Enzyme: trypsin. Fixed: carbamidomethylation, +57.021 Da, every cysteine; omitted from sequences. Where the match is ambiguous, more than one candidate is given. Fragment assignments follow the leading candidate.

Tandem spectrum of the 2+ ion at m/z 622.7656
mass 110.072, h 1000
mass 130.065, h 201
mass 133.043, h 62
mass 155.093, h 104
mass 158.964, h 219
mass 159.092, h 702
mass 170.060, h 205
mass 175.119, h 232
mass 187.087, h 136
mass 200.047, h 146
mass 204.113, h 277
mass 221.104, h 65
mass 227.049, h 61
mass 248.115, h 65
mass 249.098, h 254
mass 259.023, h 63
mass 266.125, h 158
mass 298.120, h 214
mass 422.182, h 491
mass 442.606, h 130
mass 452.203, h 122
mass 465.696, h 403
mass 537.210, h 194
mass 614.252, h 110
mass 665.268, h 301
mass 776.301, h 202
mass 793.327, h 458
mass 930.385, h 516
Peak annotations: {"110.072": "imm H", "133.043": "imm C(cam)", "159.092": "imm W", "175.119": "y1", "266.125": "int QH", "298.120": "b2-NH3", "422.182": "y3", "452.203": "b3", "465.696": "y7++", "537.210": "y4", "614.252": "precursor-NH3++", "665.268": "y5", "776.301": "y6-NH3", "793.327": "y6", "930.385": "y7"}
Top hit: WQHQQDSCR (99%)
Calculated mass: 1243.5153 Da | Bonds covered: 6 of 8 | Order taken from the database: W1-Q2, S7-C8